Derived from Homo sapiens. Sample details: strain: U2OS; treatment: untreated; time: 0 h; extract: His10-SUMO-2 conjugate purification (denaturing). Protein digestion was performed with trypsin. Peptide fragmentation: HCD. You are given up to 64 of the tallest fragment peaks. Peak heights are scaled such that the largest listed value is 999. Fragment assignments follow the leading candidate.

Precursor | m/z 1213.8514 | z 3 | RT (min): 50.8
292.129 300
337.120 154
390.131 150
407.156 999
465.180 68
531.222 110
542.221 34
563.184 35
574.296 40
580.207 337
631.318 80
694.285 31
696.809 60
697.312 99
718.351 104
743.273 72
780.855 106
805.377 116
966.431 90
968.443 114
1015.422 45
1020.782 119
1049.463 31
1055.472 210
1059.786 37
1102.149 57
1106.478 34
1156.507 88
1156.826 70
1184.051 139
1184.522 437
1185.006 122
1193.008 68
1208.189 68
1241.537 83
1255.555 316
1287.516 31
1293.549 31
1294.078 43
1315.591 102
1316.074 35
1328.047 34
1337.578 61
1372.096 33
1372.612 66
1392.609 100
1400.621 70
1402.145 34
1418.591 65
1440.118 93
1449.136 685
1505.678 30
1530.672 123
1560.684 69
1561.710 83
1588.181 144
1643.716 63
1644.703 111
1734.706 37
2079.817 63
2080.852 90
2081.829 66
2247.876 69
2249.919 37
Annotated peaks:
  292.129 int. YQ
  337.120 b2
  407.156 int. YQD
  465.180 b3
  531.222 int. PGNFD
  563.184 b4-NH3
  574.296 y6
  580.207 b4
  631.318 y7
  696.809 y14²⁺
  697.312 y14²⁺ M+1
  718.351 y8
  743.273 b5
  780.855 y16²⁺
  805.377 y9
  968.443 y10
  1055.472 y11
  1184.051 y25²⁺
  1184.522 y12
  1193.008 b22²⁺
  1208.189 precursor-NH3³⁺
  1241.537 y26²⁺
  1255.555 y13
  1328.047 b25-NH3²⁺
  1372.096 y28²⁺
  1392.609 y14
  1400.621 y29²⁺
  1440.118 y30-H2O²⁺
  1449.136 y30²⁺
  1530.672 y31²⁺
  1560.684 y16
  1588.181 y32²⁺
  1643.716 y33-NH3²⁺
  2079.817 b19
Call: [Acetyl]-MYQDYPGNFDTSSRGSSGSPAHAESYSSGGGGQQK
Conf.: 99%
Monoisotopic mass: 3638.5240 Da | Explained intensity: 75% | Backbone bonds with an ion: 18 of 34 | Taxon: Homo sapiens | Neutral mass: 3638.532 Da | Order not shown by the fragments: M1-Y2, N8-F9, T11-S19, P20-A21, G30-K35